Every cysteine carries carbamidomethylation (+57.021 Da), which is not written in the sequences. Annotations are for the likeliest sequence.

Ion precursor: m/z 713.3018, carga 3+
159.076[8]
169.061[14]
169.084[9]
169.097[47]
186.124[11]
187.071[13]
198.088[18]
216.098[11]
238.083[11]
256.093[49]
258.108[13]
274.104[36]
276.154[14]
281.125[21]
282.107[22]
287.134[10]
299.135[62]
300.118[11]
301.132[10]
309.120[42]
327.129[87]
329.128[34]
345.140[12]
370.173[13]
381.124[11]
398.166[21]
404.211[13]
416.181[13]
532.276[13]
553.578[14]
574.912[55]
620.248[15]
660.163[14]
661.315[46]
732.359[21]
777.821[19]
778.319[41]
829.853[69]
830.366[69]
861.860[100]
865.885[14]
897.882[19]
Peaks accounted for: 276.15 y2, 404.21 y3, 532.28 y4, 661.32 y5, 732.36 y6, 777.82 y13^2, 861.86 y15^2, 187.07 b2, 274.10 b3, 345.14 b4, 416.18 b5, 169.06 b2-H2O, 256.09 b3-H2O, 327.13 b4-H2O, 398.17 b5-H2O, 159.08 a2, 169.10 int. AP, 198.09 int. GSA-H2O, 216.10 int. GSA, 258.11 int. EQ, 287.13 int. GSAA, 329.13 int. PAC, 381.12 int. CGY, 620.25 int. PACGYA
Proposed sequence: EGSAAPACGYASM[Oxidation]HAEQQEK (prob. 99%)
Modifications: oxidation on M13
Monoisotopic mass: 2136.8841 Da
Precursor error: -0.2 ppm
Matched intensity: 56%
Bond coverage: 10 of 19
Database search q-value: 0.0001
From protein: 2-oxoglutarate dehydrogenase E1 component (sucA, Q9I3D3)
Position in protein: 916-935
Species: Pseudomonas aeruginosa
Measured neutral mass: 2136.884 Da
Residues whose order the peaks leave open: E1-G2, P6-A7, C8-H14, E19-K20

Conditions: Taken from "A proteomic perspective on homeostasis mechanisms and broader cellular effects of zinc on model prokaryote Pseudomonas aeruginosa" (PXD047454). The sample was sourced from Pseudomonas aeruginosa PAO1. Conditions of this sample: material: cells; medium: M9 minimal medium; time: 16 h (mid-log phase). Digestion enzyme: trypsin. MS used: Q Exactive.